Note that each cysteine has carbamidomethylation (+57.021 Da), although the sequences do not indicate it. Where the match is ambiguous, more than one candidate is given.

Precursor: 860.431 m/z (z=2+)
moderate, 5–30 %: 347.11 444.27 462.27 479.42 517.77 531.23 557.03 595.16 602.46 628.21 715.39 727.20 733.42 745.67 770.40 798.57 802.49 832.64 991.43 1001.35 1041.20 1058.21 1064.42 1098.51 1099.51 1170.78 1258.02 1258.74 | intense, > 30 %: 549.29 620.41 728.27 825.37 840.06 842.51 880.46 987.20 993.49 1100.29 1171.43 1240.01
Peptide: VDDIAAAALFLASDDGR, firm
Molecular formula: C74H118N20O27 | Intensity explained: 54% | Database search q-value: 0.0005 | Protein: OSJNBa0052P16.8 protein (Os04g0179100, A3ARJ6) | Precursor neutral mass: 1718.847 Da | Residues the ladder does not order: V1-A7, D15-R17
Peak identities: y3 (347.11), y4 (462.27), y5 (549.29), y6 (620.41), y7 (733.42), y8 (880.46), y9 (993.49), y10 (1064.42), b8 (727.20), b11 (1100.29), b12 (1171.43), b13 (1258.74), y4-H2O (444.27), y5-H2O (531.23), y7-H2O (715.39), a7 (628.21)

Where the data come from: The sample analysed here came from Oryza sativa. Experimental condition: material: undifferentiated cultured cells; extract: tryptic digest; fraction: SCX fraction 2. For digestion, trypsin was used. The instrument was LTQ Orbitrap. Fragment tolerance: 0.5 m/z.